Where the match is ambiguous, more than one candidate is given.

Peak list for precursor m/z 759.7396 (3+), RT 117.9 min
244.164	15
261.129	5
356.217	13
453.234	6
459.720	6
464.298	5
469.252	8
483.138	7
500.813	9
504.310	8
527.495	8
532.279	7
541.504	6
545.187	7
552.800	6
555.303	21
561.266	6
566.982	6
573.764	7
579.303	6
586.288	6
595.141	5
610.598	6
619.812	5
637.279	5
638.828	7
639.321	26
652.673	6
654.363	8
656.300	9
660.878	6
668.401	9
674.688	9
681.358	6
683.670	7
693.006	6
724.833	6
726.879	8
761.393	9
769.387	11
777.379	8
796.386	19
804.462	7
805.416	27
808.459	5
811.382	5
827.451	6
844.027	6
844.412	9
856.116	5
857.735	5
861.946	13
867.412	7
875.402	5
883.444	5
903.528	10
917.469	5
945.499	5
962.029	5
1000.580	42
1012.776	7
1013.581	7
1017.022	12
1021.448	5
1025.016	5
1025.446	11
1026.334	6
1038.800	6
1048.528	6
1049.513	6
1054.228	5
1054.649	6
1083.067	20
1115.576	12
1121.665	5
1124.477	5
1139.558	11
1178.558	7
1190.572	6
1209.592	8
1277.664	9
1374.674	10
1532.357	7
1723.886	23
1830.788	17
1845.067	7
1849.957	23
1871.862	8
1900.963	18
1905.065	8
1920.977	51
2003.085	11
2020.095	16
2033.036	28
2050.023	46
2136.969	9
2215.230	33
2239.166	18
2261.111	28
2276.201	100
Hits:
1) LLEAQIASGGVVDPVNSVFLPK + an aluminium ion in place of three protons (+23.958 Da) (site open) - 90%
Protein: Desmoplakin (DSP, P15924) | Taxon: Homo sapiens
Labelled peaks: b19+ at 1920.977 | y9+ at 1000.580 | y20-H2O+ at 2033.036 | y16++ at 805.416 | b5+ at 555.303 | y2+ at 244.164 | y17++ at 861.946 | b3+ at 356.217 | y20-H2O++ at 1017.022 | y10+ at 1139.558 | b14+ at 1374.674 | y8+ at 903.528 | b6+ at 668.401 | y15-NH3++ at 761.393 | y4+ at 504.310 | y7+ at 804.462 | b8-H2O+ at 808.459 | y11++ at 619.812 | y18-NH3++ at 917.469

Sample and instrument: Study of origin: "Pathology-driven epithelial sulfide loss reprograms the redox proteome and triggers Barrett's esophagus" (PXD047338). The sample was obtained from Homo sapiens. Conditions of this sample: material: esophageal biopsy. Digested with trypsin. The instrument in this experiment was timsTOF Pro 2.